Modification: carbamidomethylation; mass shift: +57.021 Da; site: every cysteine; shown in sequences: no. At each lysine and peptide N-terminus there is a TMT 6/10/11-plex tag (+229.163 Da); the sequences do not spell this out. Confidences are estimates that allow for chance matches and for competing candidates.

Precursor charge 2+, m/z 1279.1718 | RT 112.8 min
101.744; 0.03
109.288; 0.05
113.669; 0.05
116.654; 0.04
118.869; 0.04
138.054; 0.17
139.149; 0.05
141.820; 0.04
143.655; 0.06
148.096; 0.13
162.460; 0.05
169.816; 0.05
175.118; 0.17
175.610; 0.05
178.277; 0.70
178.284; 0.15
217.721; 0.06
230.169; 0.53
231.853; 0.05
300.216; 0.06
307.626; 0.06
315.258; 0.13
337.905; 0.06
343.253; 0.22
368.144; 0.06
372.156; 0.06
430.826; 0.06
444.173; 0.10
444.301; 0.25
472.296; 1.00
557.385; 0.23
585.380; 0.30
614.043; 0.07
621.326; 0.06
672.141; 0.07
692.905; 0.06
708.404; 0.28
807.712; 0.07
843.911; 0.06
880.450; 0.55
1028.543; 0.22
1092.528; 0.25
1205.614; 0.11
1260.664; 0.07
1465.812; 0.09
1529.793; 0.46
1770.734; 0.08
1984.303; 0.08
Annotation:
175.118 y1
708.404 y6
880.450 y8
1092.528 y10
1205.614 y11
1529.793 y14
343.253 b1
472.296 b2
585.380 b3
1028.543 b8
1465.812 b12
315.258 a1
444.301 a2
557.385 a3
444.173 PGSSD internal
230.169 tag ion
Interpretation: LEIPGSSDPNIIPDGDFSSLVR
ID confidence: strong, 90%
Modified residues: only the fixed ones
Elemental formula: C110[13C]4H182N27[15N]O38
Error: +0.6 ppm
Share of listed intensity explained: 64%
Measured neutral mass: 2556.329 Da

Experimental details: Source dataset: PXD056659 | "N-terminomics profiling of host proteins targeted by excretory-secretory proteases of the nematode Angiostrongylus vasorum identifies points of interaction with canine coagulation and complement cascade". Species in the dataset: Canis lupus familiaris and Angiostrongylus vasorum. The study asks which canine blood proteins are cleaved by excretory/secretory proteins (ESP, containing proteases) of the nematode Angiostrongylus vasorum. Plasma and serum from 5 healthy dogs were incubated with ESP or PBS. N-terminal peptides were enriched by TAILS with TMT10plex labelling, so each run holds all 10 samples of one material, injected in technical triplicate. Conditions of this sample: material: plasma (citrate); health: healthy; tmt channels: Angiostrongylus vasorum ESP-treated and PBS control, 5 dogs each; extract: post-polymer N-terminal peptides (TAILS). The proteins were cleaved with trypsin. The mass spectrometer used was Orbitrap Fusion Lumos, with HCD as the fragmentation method.